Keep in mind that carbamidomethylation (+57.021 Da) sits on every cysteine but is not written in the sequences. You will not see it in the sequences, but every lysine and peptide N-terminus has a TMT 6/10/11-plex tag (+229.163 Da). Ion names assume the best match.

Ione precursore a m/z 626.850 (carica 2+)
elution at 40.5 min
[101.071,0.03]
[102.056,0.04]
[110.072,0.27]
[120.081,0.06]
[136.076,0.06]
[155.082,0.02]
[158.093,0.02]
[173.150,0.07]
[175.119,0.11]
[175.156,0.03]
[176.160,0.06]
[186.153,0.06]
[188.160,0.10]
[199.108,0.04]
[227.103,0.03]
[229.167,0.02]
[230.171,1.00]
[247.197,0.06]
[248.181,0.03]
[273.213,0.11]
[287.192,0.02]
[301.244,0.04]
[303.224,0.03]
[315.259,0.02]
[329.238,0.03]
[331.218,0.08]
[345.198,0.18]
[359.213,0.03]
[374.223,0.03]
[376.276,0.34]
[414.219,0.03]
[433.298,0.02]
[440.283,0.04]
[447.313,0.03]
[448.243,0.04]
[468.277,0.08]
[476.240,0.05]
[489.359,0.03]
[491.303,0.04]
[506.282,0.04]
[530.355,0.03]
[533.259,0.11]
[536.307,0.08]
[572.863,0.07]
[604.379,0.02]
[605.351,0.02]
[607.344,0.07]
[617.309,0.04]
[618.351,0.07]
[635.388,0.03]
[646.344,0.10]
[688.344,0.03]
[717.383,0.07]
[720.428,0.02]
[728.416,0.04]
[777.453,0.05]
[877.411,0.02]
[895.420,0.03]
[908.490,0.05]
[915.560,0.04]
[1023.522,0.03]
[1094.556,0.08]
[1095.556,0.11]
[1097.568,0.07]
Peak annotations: 230.17 [whole tag], 376.28 [y1], 345.20 [b1], 533.26 [b3], 646.34 [b4], 536.31 [y2], 618.35 [a4], 607.34 [y3], 717.38 [b5], 908.49 [y6], 777.45 [y5], 476.24 [b2], 448.24 [a2], 877.41 [b6], 720.43 [y4]
Shortlist:
#1 DMGLACK, probability 0.90
PTMs: only the fixed ones | Monoisotopic mass: 1251.6721 Da | Bond coverage: 6 of 6 | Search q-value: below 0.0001 | Precursor neutral mass: 1251.685 Da

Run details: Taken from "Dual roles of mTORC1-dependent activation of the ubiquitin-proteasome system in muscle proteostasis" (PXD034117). Sample source (organism): Mus musculus. The peptides result from digestion with trypsin. Acquisition instrument: Q Exactive HF.